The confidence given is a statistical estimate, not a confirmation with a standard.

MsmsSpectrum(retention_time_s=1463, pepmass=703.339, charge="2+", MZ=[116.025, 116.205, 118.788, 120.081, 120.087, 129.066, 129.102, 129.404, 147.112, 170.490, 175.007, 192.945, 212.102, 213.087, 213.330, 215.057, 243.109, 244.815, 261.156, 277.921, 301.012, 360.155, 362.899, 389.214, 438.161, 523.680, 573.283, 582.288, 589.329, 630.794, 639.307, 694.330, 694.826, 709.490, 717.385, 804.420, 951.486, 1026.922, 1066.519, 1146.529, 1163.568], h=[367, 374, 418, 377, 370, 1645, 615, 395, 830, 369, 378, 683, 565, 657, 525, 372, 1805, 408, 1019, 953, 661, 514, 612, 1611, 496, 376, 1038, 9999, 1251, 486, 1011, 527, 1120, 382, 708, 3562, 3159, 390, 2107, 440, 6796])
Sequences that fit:
* GANPDFSQK[Lactyl]GANK - 90%
Modifications: lactylation on K9 | Chemical formula: C59H92N18O22 | Monoisotopic mass: 1404.6634 Da | Explained intensity: 83% | Cleavages seen: 10 of 12 | Order not fixed by the main ion series: G1-A2, G10-A11
Fragment matches: 120.081 F immonium, 129.066 b2, 129.102 y1-H2O, 147.112 y1, 212.102 int(NP), 213.087 int(PD), 243.109 b3, 261.156 y2, 360.155 int(PDF), 389.214 y4, 438.161 b5-NH3, 573.283 y10-H2O^2, 582.288 y10^2, 589.329 y5, 630.794 y11-NH3^2, 639.307 y11^2, 694.330 p-H2O^2, 694.826 p-NH3^2, 717.385 y6, 804.420 y7, 951.486 y8, 1066.519 y9, 1163.568 y10

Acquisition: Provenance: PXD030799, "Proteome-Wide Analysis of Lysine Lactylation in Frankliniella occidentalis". The sample comes from Frankliniella sp. BIOUG14947-G11. Sample details: material: whole insect; extract: anti-lactyllysine immunoaffinity enrichment. enzyme=trypsin. The peptide ions were fragmented by HCD; the mass spectrometer was Q Exactive HF.